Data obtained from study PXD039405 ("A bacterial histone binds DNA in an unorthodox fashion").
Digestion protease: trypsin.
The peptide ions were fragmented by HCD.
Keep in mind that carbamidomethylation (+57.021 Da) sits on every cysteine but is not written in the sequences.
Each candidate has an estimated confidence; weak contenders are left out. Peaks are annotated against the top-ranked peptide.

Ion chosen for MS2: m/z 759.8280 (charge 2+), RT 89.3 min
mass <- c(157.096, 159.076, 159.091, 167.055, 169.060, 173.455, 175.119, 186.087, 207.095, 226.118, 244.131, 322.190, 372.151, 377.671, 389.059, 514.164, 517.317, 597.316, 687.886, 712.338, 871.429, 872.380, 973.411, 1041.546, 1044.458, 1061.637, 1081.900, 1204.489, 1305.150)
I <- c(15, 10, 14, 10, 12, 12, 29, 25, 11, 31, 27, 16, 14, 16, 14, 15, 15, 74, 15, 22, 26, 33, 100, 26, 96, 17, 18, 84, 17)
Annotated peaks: 175.12 -> y1, 322.19 -> y2, 597.32 -> y5, 712.34 -> y6, 872.38 -> y7, 973.41 -> y8, 1044.46 -> y9, 1204.49 -> y10, 157.10 -> b2, 244.13 -> b3, 226.12 -> b3-H2O, 159.08 -> internal SA
Ranking:
  GVSACATCDGAFFR | 99%
PTMs: only the fixed ones | Elemental formula: C63H95N19O21S2 | Precursor mass error: +1.5 ppm | Explained intensity: 66% | Bonds covered: 10 of 13 | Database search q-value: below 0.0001 | Measured neutral mass: 1517.641 Da | Stretches of unproven order: G1-V2, G10-F12